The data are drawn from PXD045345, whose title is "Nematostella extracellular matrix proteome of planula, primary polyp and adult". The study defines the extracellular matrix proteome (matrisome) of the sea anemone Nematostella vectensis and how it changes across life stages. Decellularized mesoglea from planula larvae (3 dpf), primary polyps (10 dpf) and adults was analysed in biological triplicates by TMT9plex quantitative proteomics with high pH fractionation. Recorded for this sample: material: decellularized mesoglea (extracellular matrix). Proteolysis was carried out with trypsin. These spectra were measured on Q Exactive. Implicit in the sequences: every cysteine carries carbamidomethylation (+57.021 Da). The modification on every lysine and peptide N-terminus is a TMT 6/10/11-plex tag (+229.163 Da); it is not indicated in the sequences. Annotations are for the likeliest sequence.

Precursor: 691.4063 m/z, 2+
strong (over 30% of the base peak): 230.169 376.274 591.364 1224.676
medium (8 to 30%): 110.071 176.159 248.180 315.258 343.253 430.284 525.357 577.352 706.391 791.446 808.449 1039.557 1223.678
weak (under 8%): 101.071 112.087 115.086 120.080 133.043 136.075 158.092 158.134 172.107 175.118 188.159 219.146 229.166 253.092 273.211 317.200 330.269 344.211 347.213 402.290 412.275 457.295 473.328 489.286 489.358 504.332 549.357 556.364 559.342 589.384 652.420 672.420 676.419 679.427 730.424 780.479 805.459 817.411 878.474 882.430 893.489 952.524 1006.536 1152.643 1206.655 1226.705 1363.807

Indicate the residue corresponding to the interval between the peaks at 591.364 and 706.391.
The gap equals 115.027 and corresponds to aspartate (D), which has a residue mass of 115.027.

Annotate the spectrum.
376.274	y1 +K
504.332	y2 +Q
591.364	y3 +S
706.391	y4 +D
805.459	y5 +V
952.524	y6 +F
1039.557	y7 +S
343.253	b1 +I
430.284	b2 +S
577.352	b3 +F
676.419	b4 +V
791.446	b5 +D
878.474	b6 +S
1006.536	b7 +Q
412.275	b2-H2O
559.342	b3-H2O
315.258	a1
402.290	a2
549.357	a3
101.071	immonium Q
120.080	immonium F
230.169	tag ion

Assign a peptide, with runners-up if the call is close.
ISFVDSQK
Certainty: almost certain
Lower-ranked matches: none close

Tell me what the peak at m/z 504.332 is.
For m/z 504.332, the assignment is y2: the last 2 residues (QK), charge 1+.